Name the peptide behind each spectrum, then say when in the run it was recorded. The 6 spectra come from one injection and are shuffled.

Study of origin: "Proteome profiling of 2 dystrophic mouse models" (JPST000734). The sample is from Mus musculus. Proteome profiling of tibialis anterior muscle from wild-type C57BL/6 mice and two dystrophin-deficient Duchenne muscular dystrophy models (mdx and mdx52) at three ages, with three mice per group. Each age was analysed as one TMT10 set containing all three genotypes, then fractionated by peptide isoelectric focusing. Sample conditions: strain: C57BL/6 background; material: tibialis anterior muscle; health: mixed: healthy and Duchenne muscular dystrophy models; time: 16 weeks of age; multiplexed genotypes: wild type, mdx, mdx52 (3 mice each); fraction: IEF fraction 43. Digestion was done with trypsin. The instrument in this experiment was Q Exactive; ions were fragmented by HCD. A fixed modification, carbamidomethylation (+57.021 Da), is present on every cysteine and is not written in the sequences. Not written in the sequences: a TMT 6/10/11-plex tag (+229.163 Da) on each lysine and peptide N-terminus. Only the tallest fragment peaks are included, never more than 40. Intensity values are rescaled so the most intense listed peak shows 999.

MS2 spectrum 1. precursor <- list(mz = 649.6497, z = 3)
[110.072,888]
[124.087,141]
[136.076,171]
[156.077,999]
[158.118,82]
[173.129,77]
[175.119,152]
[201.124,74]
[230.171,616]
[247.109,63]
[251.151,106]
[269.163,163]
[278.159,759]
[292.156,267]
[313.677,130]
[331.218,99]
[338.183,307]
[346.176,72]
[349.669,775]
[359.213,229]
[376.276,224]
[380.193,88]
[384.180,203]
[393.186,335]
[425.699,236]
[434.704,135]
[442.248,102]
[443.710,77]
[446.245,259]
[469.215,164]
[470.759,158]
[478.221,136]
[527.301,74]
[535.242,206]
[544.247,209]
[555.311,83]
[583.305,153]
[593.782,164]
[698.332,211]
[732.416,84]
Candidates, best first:
* ESHDSTSNVYTVELH | confident
Peak annotations: imm(H) at 110.072 | imm(Y) at 136.076 | y1 at 156.077 | int TV-CO at 173.129 | int TV at 201.124 | cleaved tag at 230.171 | y2-H2O at 251.151 | y2 at 269.163 | b3^2 at 292.156 | a1 at 331.218 | b4^2 at 349.669 | b1 at 359.213 | y3-H2O at 380.193 | b5-H2O^2 at 384.180 | b5^2 at 393.186 | b6-H2O^2 at 434.704 | b6^2 at 443.710 | b2 at 446.245 | b7-H2O^2 at 478.221 | b8-H2O^2 at 535.242 | b8^2 at 544.247 | a3 at 555.311 | b3 at 583.305 | b9^2 at 593.782 | b4 at 698.332
Eluted at 32.0 min

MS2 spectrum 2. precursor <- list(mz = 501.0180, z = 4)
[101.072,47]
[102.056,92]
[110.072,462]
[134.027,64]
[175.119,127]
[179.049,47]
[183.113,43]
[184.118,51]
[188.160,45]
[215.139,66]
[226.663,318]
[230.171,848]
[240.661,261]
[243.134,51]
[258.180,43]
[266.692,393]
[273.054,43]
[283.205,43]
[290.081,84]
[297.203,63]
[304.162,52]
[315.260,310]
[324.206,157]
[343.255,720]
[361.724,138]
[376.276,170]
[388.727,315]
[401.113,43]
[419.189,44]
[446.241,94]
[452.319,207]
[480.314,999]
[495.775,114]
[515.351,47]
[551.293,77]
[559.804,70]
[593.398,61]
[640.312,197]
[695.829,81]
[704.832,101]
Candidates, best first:
* IHLECQ[+0.9840]VDEDRK | confident
Peak annotations: imm(E) at 102.056 | imm(H) at 110.072 | int LE-CO at 215.139 | cleaved tag at 230.171 | b2^2 at 240.661 | int LE at 243.134 | y2-NH3^2 at 258.180 | y2^2 at 266.692 | int EC at 290.081 | b3^2 at 297.203 | a1 at 315.260 | y3^2 at 324.206 | b1 at 343.255 | b4^2 at 361.724 | y1 at 376.276 | y4^2 at 388.727 | y5^2 at 446.241 | a2 at 452.319 | b2 at 480.314 | y6^2 at 495.775 | y2-NH3 at 515.351 | y7-H2O^2 at 551.293 | b3 at 593.398 | y8^2 at 640.312 | y9-H2O^2 at 695.829 | y9^2 at 704.832
Eluted at 31.7 min

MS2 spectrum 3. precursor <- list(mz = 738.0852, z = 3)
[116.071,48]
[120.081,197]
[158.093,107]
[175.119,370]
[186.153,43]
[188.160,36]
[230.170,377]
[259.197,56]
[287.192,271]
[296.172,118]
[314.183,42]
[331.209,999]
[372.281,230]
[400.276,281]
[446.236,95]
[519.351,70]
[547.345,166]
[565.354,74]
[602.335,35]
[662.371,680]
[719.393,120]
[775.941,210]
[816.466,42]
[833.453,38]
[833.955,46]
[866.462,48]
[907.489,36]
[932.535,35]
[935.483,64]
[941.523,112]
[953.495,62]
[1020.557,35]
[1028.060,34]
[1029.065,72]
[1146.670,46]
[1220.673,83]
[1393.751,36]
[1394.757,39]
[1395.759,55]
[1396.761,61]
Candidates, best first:
* GIFN[+0.9840]GFSITLKEDGVR | confident
Peak annotations: imm(F) at 120.081 | y1-NH3 at 158.093 | y1 at 175.119 | cleaved tag at 230.170 | a1 at 259.197 | b1 at 287.192 | y3-NH3 at 314.183 | y3 at 331.209 | a2 at 372.281 | b2 at 400.276 | y4 at 446.236 | a3 at 519.351 | b3 at 547.345 | int KED at 602.335 | b4 at 662.371 | b5 at 719.393 | y12^2 at 775.941 | y13^2 at 833.453 | y13^2 13C at 833.955 | b6 at 866.462 | y6 at 932.535 | b7-H2O at 935.483 | b13^2 at 941.523 | b7 at 953.495 | y8 at 1146.670
Eluted at 55.7 min

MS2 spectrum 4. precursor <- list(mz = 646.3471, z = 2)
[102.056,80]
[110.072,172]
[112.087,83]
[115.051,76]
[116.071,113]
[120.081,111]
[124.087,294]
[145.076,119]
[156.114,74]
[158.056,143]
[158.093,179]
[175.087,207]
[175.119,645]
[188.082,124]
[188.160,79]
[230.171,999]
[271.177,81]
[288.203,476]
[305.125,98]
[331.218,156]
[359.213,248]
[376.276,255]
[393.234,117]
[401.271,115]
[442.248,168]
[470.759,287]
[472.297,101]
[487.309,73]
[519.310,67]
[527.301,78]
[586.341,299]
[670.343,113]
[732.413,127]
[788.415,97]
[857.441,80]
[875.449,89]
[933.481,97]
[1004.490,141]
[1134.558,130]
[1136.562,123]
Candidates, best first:
* ELNW[+15.9949]SELR | probable
Peak annotations: imm(E) at 102.056 | imm(R-NH3) at 112.087 | y1-NH3 at 158.093 | y1 at 175.119 | cleaved tag at 230.171 | y2-NH3 at 271.177 | y2 at 288.203 | a1 at 331.218 | b1 at 359.213 | b2 at 472.297 | b3 at 586.341 | b4 at 788.415 | b5-H2O at 857.441 | b5 at 875.449 | y7 at 933.481 | b6 at 1004.490
Eluted at 41.6 min

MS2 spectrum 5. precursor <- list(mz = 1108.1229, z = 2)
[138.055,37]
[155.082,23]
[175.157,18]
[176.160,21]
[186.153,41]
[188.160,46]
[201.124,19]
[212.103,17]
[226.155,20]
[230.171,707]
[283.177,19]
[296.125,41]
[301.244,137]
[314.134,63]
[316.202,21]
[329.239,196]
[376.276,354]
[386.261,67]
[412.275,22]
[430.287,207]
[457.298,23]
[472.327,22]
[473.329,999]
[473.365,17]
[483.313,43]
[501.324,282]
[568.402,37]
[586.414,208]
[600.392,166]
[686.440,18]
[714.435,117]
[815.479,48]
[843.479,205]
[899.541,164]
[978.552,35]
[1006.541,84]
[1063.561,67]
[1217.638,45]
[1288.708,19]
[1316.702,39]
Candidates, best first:
* VTAVNEYGPGVPTDIPK | confident
Peak annotations: int GP at 155.082 | int GPG at 212.103 | cleaved tag at 230.171 | int PTD-H2O at 296.125 | a1 at 301.244 | int PTD at 314.134 | b1 at 329.239 | y1 at 376.276 | b2-H2O at 412.275 | b2 at 430.287 | y2 at 473.329 | b3-H2O at 483.313 | b3 at 501.324 | y3-H2O at 568.402 | y3 at 586.414 | b4 at 600.392 | a5 at 686.440 | b5 at 714.435 | a6 at 815.479 | b6 at 843.479 | y6 at 899.541 | a7 at 978.552 | b7 at 1006.541 | b8 at 1063.561 | b10 at 1217.638 | a11 at 1288.708 | b11 at 1316.702
Eluted at 50.0 min

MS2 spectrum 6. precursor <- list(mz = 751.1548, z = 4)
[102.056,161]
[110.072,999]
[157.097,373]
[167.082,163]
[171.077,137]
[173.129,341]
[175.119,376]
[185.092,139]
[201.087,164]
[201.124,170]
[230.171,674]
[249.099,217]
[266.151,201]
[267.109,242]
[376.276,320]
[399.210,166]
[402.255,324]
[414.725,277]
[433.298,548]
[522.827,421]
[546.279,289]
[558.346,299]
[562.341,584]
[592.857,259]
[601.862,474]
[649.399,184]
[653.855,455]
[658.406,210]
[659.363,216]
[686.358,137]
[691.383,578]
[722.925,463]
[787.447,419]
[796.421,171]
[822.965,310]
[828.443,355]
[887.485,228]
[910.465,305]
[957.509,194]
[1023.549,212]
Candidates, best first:
* KSELQASLEEAEASLEHEEGK | confident
Peak annotations: imm(E) at 102.056 | imm(H) at 110.072 | int SL-CO at 173.129 | int EA at 201.087 | int SL at 201.124 | cleaved tag at 230.171 | int EH-H2O at 249.099 | int EH at 267.109 | y1 at 376.276 | b3^2 at 402.255 | y5^2 at 414.725 | y2 at 433.298 | b5^2 at 522.827 | b6^2 at 558.346 | y3 at 562.341 | b7-H2O^2 at 592.857 | b7^2 at 601.862 | b8-H2O^2 at 649.399 | b8^2 at 658.406 | y4 at 691.383 | b9^2 at 722.925 | b10^2 at 787.447 | b11^2 at 822.965 | y5 at 828.443 | b12^2 at 887.485 | b14-H2O^2 at 957.509
Eluted at 52.0 min